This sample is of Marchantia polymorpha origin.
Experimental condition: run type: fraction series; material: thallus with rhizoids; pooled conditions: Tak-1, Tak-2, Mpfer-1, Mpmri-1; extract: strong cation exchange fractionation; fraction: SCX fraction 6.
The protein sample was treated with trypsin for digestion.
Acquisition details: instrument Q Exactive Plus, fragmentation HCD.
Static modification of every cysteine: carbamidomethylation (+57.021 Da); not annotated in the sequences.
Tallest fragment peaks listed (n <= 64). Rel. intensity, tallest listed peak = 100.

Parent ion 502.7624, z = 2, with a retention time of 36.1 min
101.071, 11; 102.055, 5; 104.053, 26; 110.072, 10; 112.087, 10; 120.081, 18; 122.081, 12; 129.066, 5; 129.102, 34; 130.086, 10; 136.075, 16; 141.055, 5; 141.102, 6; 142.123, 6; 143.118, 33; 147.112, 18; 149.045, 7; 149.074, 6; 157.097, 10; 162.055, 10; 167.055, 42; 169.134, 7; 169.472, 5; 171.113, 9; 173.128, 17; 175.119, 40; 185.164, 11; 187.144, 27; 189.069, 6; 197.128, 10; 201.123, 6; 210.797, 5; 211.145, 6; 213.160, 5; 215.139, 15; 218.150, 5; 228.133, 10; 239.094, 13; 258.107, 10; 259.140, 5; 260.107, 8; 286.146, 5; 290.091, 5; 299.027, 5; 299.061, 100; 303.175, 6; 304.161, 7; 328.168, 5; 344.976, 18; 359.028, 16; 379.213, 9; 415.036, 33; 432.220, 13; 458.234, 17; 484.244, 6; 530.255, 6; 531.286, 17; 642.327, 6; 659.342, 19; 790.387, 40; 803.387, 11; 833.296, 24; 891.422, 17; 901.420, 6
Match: LTMQVEQR
Confidence: 99%
Modifications: none
Molecular formula: C41H73N13O14S
Explained intensity: 30%
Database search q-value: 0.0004
Observed mass: 1003.510 Da
Annotated peaks: 175.119 is y1, 303.175 is y2, 432.220 is y3, 531.286 is y4, 659.342 is y5, 790.387 is y6, 891.422 is y7, 215.139 is b2, 286.146 is y2-NH3, 642.327 is y5-NH3, 197.128 is b2-H2O, 328.168 is b3-H2O, 187.144 is a2, 101.071 is imm Q, 102.055 is imm E, 104.053 is imm M, 112.087 is imm R-NH3